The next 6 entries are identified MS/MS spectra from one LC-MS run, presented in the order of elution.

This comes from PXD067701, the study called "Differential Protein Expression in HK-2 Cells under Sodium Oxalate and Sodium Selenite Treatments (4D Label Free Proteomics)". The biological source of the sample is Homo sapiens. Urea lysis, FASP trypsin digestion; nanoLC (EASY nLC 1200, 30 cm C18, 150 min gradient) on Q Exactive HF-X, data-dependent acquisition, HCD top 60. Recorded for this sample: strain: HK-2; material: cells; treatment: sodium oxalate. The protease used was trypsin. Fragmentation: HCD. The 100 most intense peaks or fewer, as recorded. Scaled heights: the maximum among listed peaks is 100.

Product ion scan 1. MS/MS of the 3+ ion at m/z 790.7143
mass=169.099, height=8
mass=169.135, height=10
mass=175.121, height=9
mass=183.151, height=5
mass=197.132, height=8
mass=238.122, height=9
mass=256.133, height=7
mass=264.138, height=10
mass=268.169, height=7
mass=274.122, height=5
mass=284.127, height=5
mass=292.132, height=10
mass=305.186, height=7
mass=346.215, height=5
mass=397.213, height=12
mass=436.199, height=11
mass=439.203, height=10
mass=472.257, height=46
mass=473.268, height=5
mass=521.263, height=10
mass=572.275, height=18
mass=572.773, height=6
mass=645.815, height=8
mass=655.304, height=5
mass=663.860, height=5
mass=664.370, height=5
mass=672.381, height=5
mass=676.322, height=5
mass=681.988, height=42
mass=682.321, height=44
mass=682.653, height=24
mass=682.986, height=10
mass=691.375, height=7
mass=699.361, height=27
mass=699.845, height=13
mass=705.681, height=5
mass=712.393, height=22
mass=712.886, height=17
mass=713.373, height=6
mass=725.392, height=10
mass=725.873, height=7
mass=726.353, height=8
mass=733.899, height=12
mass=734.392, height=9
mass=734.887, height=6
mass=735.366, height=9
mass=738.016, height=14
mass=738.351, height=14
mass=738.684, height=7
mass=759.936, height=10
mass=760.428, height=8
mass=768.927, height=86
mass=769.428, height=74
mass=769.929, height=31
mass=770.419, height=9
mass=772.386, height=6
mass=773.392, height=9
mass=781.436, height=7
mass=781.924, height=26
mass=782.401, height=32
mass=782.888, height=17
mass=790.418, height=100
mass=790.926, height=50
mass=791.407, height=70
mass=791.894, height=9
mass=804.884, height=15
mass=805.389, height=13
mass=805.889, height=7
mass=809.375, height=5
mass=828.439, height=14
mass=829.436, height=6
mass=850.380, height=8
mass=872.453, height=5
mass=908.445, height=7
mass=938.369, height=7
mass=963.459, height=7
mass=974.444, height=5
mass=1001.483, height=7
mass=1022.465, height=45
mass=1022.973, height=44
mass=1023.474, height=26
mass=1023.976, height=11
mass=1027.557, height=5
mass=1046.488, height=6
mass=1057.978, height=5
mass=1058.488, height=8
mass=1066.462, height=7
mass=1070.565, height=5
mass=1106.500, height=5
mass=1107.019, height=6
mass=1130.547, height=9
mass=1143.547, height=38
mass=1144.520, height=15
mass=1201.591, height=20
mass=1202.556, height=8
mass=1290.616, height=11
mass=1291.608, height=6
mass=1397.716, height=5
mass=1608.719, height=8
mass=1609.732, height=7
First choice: ASPAPGSGHPEGPGAHLDMNSLDR, probability 90%
Share of listed intensity explained: 21%
Bonds covered: 7 of 23
Precursor neutral mass: 2369.121 Da
Peak labels: y1 = 175.121, b3-18 = 238.122, b3 = 256.133, y4-18 = 472.257, y22^3+ = 738.016, y22^3+ isotope = 738.351, y22^3+ 2nd isotope = 738.684, y15^2+ = 804.884, y15^2+ isotope = 805.389, y15^2+ 2nd isotope = 805.889, b18-18^2+ = 809.375, y7 = 850.380, y8 = 963.459, y20^2+ = 1022.465, y20^2+ isotope = 1022.973, y20^2+ 2nd isotope = 1023.474, y20^2+ 3rd isotope = 1023.976, y21^2+ = 1057.978, y21^2+ isotope = 1058.488, y22^2+ = 1106.500, y15 = 1608.719, y15 isotope = 1609.732

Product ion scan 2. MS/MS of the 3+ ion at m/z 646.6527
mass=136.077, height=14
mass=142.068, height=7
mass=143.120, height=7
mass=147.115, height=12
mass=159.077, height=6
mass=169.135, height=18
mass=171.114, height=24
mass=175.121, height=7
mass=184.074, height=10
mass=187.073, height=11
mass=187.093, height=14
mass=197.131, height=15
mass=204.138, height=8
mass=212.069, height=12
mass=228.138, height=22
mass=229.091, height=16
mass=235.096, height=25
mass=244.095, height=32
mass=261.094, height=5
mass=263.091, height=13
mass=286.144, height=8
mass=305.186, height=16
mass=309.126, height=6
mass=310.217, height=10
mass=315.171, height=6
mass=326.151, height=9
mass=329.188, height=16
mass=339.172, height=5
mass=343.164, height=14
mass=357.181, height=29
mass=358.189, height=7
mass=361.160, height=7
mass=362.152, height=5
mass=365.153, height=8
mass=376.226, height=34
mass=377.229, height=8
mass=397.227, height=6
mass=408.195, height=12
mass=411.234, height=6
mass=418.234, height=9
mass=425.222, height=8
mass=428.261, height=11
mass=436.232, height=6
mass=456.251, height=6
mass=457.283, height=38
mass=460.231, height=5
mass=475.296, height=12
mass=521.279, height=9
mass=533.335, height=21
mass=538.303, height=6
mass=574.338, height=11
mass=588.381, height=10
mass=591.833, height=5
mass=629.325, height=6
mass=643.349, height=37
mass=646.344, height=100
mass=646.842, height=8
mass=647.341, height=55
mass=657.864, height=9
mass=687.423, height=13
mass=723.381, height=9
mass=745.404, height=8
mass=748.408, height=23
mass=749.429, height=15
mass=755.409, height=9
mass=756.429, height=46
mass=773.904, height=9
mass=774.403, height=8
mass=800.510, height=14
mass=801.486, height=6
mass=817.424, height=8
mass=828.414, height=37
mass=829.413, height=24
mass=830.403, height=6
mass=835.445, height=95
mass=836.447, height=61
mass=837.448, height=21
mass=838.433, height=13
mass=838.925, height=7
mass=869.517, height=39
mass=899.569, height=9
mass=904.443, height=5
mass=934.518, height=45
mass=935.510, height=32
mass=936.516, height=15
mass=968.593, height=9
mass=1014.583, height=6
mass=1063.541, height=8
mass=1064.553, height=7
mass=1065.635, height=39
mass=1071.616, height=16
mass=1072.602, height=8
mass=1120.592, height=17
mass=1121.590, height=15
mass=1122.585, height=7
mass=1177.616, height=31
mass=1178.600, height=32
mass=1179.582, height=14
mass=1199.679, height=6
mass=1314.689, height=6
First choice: MMETMDQGDVIIRPSSK, probability 90%
Share of listed intensity explained: 12%
Bonds covered: 13 of 16
Precursor neutral mass: 1936.936 Da
Peak labels: y1 = 147.115, a2 = 235.096, b2 = 263.091, y4 = 418.234, y5 = 574.338, y11-17^2+ = 591.833, y12^2+ = 657.864, y6 = 687.423, y13^2+ = 723.381, y14^2+ = 773.904, y14^2+ isotope = 774.403, y7 = 800.510, y15^2+ = 838.433, y8 = 899.569, y9 = 1014.583, y10 = 1071.616, y11 = 1199.679, y12 = 1314.689
Further peaks fit a co-eluting peptide: LGGEVSC[Carbamidomethyl]LVAGTK (2+, m/z 645.85): b2 = 171.114, b3 = 228.138, y3 = 305.186, b4 = 357.181, y4 = 376.226, b5 = 456.251, y5 = 475.296, y6 = 588.381, y7 = 748.408, y8 = 835.445, y9 = 934.518

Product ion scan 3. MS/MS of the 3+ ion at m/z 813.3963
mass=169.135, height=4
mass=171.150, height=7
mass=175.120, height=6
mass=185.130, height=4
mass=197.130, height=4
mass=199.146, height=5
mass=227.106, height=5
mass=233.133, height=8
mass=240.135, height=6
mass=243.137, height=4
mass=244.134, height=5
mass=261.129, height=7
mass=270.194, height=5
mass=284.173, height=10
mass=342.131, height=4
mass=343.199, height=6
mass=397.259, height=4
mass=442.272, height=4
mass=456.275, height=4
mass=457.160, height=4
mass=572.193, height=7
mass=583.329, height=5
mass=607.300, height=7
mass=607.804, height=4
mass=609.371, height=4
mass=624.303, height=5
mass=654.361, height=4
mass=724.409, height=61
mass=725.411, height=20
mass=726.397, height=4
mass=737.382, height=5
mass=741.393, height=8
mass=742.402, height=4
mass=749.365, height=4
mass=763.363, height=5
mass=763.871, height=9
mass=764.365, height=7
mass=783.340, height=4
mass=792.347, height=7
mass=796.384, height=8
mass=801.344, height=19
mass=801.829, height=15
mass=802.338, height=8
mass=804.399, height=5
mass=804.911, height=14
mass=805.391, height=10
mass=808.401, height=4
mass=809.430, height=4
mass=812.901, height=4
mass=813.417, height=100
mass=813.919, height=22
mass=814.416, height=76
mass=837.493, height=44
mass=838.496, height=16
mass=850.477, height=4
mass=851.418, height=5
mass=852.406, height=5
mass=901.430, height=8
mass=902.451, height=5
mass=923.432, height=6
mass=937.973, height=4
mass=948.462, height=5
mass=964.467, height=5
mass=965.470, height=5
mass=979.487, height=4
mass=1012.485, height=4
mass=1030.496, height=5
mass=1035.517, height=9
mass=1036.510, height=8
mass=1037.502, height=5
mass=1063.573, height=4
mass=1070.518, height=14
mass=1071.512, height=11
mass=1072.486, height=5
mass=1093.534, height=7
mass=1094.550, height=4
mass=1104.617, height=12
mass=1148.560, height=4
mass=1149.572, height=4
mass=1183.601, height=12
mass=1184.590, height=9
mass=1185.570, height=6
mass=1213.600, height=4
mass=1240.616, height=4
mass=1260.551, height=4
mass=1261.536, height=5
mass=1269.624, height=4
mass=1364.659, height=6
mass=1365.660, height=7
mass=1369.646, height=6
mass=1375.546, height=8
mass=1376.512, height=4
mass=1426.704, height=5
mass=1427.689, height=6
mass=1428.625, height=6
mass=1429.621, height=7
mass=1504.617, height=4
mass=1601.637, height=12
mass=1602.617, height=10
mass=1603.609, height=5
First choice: RIPLEDIPEDDDEC[Carbamidomethyl]SAWLHK, probability 99%
Share of listed intensity explained: 29%
Bonds covered: 14 of 19
Precursor neutral mass: 2437.167 Da
Peak labels: b3-18^2+ = 175.120, b2 = 270.194, y2 = 284.173, internal PED = 342.131, y3 = 397.259, internal PEDD = 457.160, y4 = 583.329, b5 = 609.371, y5 = 654.361, b6 = 724.409, b6 isotope = 725.411, y6 = 741.393, y6 isotope = 742.402, y13^2+ = 801.344, b7 = 837.493, b7 isotope = 838.496, y7 = 901.430, y8-18 = 1012.485, y8 = 1030.496, b9 = 1063.573, y10 = 1260.551, y11 = 1375.546, y12 = 1504.617, y13 = 1601.637

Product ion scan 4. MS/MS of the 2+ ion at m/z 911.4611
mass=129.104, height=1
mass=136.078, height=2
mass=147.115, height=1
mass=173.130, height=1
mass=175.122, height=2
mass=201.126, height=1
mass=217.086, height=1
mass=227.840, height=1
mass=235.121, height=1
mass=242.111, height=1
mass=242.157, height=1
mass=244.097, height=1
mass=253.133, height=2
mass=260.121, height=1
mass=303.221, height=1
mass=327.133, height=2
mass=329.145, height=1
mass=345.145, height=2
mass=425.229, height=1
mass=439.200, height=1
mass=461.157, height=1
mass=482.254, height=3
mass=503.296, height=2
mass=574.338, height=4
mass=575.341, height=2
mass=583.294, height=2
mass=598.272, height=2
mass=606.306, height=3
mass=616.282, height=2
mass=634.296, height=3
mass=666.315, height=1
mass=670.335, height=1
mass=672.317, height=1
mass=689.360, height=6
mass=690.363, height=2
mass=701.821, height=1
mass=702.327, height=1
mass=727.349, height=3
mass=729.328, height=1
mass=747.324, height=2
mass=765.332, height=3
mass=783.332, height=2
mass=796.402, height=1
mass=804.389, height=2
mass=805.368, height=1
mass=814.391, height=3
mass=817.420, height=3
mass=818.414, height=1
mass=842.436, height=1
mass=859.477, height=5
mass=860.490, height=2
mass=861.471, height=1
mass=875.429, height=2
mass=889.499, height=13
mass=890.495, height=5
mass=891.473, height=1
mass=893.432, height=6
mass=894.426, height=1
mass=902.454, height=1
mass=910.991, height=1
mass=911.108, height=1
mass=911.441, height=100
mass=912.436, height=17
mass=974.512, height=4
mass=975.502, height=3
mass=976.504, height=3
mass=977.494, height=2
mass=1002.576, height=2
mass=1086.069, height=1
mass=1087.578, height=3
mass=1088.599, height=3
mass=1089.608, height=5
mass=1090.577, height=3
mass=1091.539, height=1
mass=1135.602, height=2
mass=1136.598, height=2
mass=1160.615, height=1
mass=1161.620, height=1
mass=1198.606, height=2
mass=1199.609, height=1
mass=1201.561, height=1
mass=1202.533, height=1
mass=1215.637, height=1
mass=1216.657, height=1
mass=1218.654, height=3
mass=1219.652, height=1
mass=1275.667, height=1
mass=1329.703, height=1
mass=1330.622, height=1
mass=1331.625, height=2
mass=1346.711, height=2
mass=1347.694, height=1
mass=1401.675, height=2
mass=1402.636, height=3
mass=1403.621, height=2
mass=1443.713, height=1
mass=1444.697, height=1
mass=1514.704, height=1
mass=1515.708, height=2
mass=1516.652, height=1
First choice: ENTMQESLPSGIVNFR, probability 99%
Share of listed intensity explained: 13%
Bonds covered: 8 of 15
Precursor neutral mass: 1820.908 Da
Peak labels: y1 = 175.122, b2 = 244.097, b3-18 = 327.133, b3 = 345.145, y8 = 889.499, y8 isotope = 890.495, precursor-18^2+ = 902.454, y9 = 1002.576, y10 = 1089.608, y11 = 1218.654, y11 isotope = 1219.652, y12-17 = 1329.703, y12 = 1346.711

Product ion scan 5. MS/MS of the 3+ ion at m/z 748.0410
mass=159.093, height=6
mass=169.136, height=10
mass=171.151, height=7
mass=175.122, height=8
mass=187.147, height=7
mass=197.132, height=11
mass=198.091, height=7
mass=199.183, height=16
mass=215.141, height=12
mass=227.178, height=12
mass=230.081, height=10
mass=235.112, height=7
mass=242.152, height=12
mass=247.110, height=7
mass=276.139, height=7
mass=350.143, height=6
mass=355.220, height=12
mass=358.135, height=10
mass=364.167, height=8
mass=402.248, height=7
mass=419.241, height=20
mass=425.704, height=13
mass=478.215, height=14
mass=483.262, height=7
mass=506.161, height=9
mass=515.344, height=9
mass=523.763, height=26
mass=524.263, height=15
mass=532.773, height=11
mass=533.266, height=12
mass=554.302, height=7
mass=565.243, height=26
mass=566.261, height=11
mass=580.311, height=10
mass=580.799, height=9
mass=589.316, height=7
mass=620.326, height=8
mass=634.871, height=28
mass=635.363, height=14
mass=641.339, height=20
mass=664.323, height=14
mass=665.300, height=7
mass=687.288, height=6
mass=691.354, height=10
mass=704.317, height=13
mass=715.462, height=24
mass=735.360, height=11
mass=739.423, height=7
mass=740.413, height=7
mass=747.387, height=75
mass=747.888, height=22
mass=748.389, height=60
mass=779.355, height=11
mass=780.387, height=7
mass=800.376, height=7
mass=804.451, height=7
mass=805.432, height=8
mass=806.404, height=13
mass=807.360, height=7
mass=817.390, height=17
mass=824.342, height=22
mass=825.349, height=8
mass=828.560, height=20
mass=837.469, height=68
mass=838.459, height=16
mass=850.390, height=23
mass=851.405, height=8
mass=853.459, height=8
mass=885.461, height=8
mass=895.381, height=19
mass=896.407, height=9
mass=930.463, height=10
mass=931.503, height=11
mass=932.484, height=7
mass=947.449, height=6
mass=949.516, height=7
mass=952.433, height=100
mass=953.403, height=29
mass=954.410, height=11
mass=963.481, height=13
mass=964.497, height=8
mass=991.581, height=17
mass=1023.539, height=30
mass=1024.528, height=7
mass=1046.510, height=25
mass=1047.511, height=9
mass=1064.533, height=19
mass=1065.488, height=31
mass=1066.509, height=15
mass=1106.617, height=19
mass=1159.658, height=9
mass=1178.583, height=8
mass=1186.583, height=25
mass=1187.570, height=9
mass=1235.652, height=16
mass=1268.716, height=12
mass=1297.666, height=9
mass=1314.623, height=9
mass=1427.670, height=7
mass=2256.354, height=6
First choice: DPHVAMQALTLLGAC[Carbamidomethyl]VSNC[Carbamidomethyl]GK, probability 99%
Share of listed intensity explained: 24%
Bonds covered: 12 of 20
Precursor neutral mass: 2241.101 Da
Peak labels: internal LGA = 242.152, b3 = 350.143, y3 = 364.167, b8^2+ = 425.704, y4 = 478.215, b10-18^2+ = 523.763, b10-18^2+ isotope = 524.263, b10^2+ = 532.773, y5 = 565.243, b11-18^2+ = 580.311, b11-17^2+ = 580.799, b11^2+ = 589.316, y6 = 664.323, b7 = 779.355, y7 = 824.342, y7 isotope = 825.349, b8 = 850.390, y8 = 895.381, b9 = 963.481, b10-18 = 1046.510, b10-18 isotope = 1047.511, b10 = 1064.533, y10 = 1065.488, y11 = 1178.583

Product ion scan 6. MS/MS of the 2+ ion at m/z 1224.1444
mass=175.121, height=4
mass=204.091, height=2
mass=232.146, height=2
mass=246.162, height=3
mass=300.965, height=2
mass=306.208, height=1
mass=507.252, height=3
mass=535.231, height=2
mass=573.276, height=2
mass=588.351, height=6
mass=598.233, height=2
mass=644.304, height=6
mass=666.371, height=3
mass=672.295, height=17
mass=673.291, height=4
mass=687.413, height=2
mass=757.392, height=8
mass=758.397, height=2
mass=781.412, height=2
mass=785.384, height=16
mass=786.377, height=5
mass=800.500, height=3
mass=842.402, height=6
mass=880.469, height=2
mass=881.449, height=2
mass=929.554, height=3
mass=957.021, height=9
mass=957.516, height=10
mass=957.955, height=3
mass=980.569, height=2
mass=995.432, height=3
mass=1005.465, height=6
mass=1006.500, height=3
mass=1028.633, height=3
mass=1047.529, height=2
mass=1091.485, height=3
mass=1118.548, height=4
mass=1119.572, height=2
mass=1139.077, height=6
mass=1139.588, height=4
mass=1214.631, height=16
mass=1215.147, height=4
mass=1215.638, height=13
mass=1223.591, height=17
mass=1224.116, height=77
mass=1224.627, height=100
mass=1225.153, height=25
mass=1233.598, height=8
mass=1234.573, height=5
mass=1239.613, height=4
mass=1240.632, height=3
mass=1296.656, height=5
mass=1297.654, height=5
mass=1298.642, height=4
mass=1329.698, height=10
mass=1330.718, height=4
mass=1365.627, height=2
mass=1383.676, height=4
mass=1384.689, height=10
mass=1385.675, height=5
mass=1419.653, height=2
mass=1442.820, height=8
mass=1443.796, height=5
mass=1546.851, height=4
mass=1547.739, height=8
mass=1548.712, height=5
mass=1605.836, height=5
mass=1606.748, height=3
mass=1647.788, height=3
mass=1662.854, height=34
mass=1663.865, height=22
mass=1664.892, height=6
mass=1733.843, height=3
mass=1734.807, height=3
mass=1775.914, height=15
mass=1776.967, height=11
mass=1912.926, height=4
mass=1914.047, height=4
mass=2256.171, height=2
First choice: AVC[Carbamidomethyl]GFHLGYLDGEVELVSGVVAR, probability 99%
Share of listed intensity explained: 32%
Bonds covered: 15 of 22
Precursor neutral mass: 2446.274 Da
Peak labels: y1 = 175.121, y2 = 246.162, b5 = 535.231, y6 = 588.351, a6 = 644.304, b6 = 672.295, y7 = 687.413, b7 = 785.384, y8 = 800.500, b8 = 842.402, y9 = 929.554, y18^2+ = 957.021, y18^2+ isotope = 957.516, b9 = 1005.465, y10 = 1028.633, b10 = 1118.548, y21^2+ = 1139.077, y21^2+ isotope = 1139.588, precursor-18^2+ = 1215.147, b11 = 1233.598, y13 = 1329.698, b13 = 1419.653, y14 = 1442.820, y15 = 1605.836, b15 = 1647.788, y16 = 1662.854, y16 isotope = 1663.865